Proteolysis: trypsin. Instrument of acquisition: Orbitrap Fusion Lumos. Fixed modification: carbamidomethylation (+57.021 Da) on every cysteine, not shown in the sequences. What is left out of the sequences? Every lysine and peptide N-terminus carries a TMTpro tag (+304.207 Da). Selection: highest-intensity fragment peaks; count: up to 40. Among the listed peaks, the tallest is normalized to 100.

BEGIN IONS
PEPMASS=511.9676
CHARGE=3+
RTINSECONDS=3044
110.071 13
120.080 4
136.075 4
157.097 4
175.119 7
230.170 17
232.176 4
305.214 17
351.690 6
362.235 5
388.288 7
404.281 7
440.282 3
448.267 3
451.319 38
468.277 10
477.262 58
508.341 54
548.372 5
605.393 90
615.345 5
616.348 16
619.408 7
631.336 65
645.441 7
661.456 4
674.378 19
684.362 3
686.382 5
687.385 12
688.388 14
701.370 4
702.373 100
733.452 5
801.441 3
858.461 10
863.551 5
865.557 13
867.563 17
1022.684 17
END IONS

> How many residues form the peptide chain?
Residues: 11.

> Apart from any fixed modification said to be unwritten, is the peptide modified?
None to report.

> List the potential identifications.
GDPGAVGAPGK
Probability correct: 0.99

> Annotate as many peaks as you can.
internal VG at 157.097, cleaved tag at 305.214, b1 at 362.235, y1 at 451.319, b2 at 477.262, y2 at 508.341, y3 at 605.393, b4 at 631.336, a5 at 674.378, b5-H2O at 684.362, b5 at 702.373, y5 at 733.452, b6 at 801.441, b7 at 858.461